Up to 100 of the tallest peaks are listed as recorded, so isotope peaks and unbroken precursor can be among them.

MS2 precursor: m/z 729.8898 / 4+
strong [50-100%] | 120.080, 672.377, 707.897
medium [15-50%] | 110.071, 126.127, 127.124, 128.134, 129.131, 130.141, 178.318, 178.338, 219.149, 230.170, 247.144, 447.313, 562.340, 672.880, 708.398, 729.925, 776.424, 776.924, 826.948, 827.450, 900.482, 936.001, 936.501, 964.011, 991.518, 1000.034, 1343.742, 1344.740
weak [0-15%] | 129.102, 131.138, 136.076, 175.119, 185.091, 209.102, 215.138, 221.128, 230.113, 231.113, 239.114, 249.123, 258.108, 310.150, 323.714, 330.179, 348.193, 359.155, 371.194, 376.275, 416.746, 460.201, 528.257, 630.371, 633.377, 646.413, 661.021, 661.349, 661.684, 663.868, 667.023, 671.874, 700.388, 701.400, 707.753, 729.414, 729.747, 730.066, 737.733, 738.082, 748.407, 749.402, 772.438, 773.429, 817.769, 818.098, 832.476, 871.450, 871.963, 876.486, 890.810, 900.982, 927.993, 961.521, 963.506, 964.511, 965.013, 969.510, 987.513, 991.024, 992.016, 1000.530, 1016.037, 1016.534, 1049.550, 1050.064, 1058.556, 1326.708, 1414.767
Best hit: VFTTQELVQAFTHAPATLEADRGGK[+229.1629]
Confidence: near certain, 99%
Modified residues: a TMT 6/10/11-plex tag on K25
Calculated mass: 2915.5344 Da
Precursor mass error: -1.5 ppm
Bonds covered: 16 of 24
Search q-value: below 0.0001
Marked peaks:
- immonium H, 110.071
- immonium F, 120.080
- reporter ion, 126.127
- reporter ion, 127.124
- reporter ion, 128.134
- reporter ion, 129.131
- reporter ion, 130.141
- reporter ion, 131.138
- internal HA, 209.102
- internal TL, 215.138
- a2, 219.149
- internal FT-CO, 221.128
- internal TQ, 230.113
- intact tag, 230.170
- internal FT-H2O, 231.113
- internal TH, 239.114
- b2, 247.144
- internal FT, 249.123
- internal QE, 258.108
- internal THA, 310.150
- y4++, 323.714
- b3-H2O, 330.179
- b3, 348.193
- internal TQE, 359.155
- internal QEL, 371.194
- y1, 376.275
- y6++, 416.746
- internal TTQE, 460.201
- y4, 646.413
- y11-NH3++, 663.868
- y17+++, 667.023
- y11++, 672.377
- y11++ isotope, 672.880
- y12++, 707.897
- y12++ isotope, 708.398
- y19+++, 737.733
- y13++, 776.424
- y13++ isotope, 776.924
- y14++, 826.948
- y14++ isotope, 827.450
- y6, 832.476
- b16++, 871.450
- y23+++, 890.810
- y15++, 900.482
- y15++ isotope, 900.982
- y16++, 936.001
- y16++ isotope, 936.501
- y7, 961.521
- b18-H2O++, 969.510
- y17-H2O++, 991.024
- y17-NH3++, 991.518
- y17-NH3++ isotope, 992.016
- y17++, 1000.034
- y17++ isotope, 1000.530
- y18++, 1049.550
- y11-NH3, 1326.708
- y11, 1343.742
- y11 isotope, 1344.740
- y12, 1414.767

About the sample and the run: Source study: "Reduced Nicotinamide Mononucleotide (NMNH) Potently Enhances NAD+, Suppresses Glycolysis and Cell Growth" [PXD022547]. The sample derives from Homo sapiens. Conditions of this sample: material: cultured cells. Protease for the digest: trypsin. Measured on Orbitrap Fusion Lumos (HCD).